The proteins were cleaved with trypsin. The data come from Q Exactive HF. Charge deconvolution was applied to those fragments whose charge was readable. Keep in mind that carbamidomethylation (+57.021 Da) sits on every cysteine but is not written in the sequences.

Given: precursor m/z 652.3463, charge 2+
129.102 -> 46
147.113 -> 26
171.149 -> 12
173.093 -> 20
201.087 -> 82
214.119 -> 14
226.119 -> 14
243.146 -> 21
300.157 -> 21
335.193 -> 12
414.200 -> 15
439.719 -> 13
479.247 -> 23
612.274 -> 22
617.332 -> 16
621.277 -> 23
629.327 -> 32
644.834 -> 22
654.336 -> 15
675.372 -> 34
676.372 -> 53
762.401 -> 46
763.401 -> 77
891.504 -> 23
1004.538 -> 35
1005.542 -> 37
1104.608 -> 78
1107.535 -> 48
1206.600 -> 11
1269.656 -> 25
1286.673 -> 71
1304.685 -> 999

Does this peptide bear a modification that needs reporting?
No modification to report.

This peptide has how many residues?
Length: 13 residues.

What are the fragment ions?
147.113 is y1+ +K | 335.193 is y3+ +ST | 479.247 is y5+ +GS | 675.372 is y7+ +PV | 762.401 is y8+ +S | 1004.538 is y10+ +NK | 201.087 is b2+ +AE | 300.157 is b3+ +V | 414.200 is b4+ +N | 629.327 is b6+ +KS | 129.102 is y1-H2O+ | 173.093 is a2+ | 1005.542 is y10+ M+1

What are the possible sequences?
AEVNKSPVGSSTK (near certain, 99%)

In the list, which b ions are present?
b2, b3, b4 and b6.

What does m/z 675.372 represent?
Ion: y7+. m/z: 675.372. Corresponds to the last 7 residues (PVGSSTK), charge 1+.

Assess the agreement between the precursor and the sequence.
The deviation from the calculated m/z of 652.3462 is +0.1 ppm.

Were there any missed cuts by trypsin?
1 found, after K5.